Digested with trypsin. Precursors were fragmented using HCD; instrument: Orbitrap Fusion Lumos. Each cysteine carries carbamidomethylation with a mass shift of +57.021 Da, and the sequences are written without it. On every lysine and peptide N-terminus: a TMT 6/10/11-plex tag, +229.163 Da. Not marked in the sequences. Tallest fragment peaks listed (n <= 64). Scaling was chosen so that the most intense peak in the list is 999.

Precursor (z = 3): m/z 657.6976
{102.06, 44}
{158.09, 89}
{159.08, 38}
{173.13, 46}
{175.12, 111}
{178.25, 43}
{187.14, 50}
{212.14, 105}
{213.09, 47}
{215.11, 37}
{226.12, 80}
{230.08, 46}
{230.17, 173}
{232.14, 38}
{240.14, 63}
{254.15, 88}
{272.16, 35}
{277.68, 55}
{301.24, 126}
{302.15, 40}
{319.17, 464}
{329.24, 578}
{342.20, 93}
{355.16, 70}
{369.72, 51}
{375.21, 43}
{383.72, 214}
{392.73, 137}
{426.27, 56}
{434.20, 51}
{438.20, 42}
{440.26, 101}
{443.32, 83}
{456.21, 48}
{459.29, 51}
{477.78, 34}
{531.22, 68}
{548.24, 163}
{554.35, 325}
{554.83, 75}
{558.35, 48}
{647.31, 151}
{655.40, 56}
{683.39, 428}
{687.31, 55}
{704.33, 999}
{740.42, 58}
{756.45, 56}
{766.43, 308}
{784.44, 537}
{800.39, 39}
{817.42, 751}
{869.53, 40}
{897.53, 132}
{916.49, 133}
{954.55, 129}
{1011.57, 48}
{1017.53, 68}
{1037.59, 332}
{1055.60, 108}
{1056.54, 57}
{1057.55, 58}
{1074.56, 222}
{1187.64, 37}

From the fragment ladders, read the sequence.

Precursor: m/z 657.6976; charge: 3+; neutral mass: 1970.071 Da.

The y ions, taken from the C-terminus, build up from water plus a proton (19.018):
y1 175.12: +156.10 = R
y2 232.14: +57.02 = G
y3 319.17: +87.03 = S
y4 434.20: +115.03 = D
y5 548.24: +114.04 = N
y6 647.31: +99.07 = V
y7 704.33: +57.02 = G
y8 817.42: +113.09 = L/I
y9 916.49: +99.07 = V
y10 1017.53: +101.04 = T
y11 1074.56: +57.03 = G
y12 1187.64: +113.08 = L/I
MH+ minus the last y ion: 783.44 = a gap, left open

From the N-terminus, the b series, with one proton (1.007) as its origin:
b1 329.24: +328.23 = V with the terminal +229.16
b3 554.35: +225.11 = a gap that may be P + Q (this step gives no order)
b4 683.39: +129.04 = E
b5 784.44: +101.05 = T
b6 897.53: +113.09 = L/I
b7 954.55: +57.02 = G
b8 1055.60: +101.05 = T

These singly charged ions give only part of the sequence: V(225.11 Da)ETLGTVLGVNDSGR. L = Leu or Ile.

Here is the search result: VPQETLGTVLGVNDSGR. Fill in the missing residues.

- PQ: calculated 225.111, observed 225.11
The whole peptide comes to 1970.064 Da, against 1970.071 measured.

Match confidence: 99%
Peak identities: 175.12 (y1), 232.14 (y2), 319.17 (y3), 434.20 (y4), 548.24 (y5), 647.31 (y6), 704.33 (y7), 817.42 (y8), 916.49 (y9), 1017.53 (y10), 1074.56 (y11), 1187.64 (y12), 329.24 (b1), 554.35 (b3), 683.39 (b4), 784.44 (b5), 897.53 (b6), 954.55 (b7), 1055.60 (b8), 158.09 (y1-NH3), 215.11 (y2-NH3), 302.15 (y3-NH3), 531.22 (y5-NH3), 687.31 (y7-NH3), 800.39 (y8-NH3), 1056.54 (y11-H2O), 766.43 (b5-H2O), 1037.59 (b8-H2O), 301.24 (a1), 655.40 (a4), 756.45 (a5), 869.53 (a6), 159.08 (internal GT), 226.12 (internal PQ), 230.08 (internal ND), 254.15 (internal TLG-H2O), 272.16 (internal TLG), 355.16 (internal PQE), 456.21 (internal PQET), 102.06 (Imm-E), 230.17 (tag ion), 1057.55 (y11-H2O isotope)